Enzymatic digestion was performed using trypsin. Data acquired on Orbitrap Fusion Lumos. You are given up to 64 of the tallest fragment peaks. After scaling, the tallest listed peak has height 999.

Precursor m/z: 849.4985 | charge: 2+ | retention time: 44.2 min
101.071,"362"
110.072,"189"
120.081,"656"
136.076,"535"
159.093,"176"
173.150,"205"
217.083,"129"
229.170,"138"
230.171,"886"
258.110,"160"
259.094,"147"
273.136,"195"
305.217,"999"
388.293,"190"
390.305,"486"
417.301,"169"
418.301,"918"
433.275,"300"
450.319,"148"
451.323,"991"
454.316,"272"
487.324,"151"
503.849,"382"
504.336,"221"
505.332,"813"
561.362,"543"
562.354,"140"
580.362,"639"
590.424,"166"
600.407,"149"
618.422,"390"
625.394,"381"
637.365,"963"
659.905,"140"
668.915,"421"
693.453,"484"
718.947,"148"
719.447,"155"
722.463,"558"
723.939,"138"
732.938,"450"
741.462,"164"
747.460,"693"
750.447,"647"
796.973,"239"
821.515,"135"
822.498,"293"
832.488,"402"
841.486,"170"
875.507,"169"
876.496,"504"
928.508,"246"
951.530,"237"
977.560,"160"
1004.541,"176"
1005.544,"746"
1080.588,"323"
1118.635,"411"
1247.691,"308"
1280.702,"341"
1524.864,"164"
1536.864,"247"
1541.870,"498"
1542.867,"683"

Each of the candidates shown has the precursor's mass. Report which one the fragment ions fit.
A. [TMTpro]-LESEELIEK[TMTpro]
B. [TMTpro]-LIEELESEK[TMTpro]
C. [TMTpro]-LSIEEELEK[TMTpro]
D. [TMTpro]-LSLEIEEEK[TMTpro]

C, namely [TMTpro]-LSIEEELEK[TMTpro].

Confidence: near certain
Explained peaks: 305.22 (cleaved tag), 390.31 (a_1), 418.30 (b_1), 451.32 (y_1), 487.32 (b_2-H2O), 505.33 (b_2), 562.35 (y_2-H2O), 580.36 (y_2), 590.42 (a_3), 600.41 (b_3-H2O), 618.42 (b_3), 693.45 (y_3), 747.46 (b_4), 822.50 (y_4), 876.50 (b_5), 951.53 (y_5), 977.56 (a_6), 1005.54 (b_6), 1080.59 (y_6), 1118.64 (b_7), 1247.69 (b_8), 1280.70 (y_8)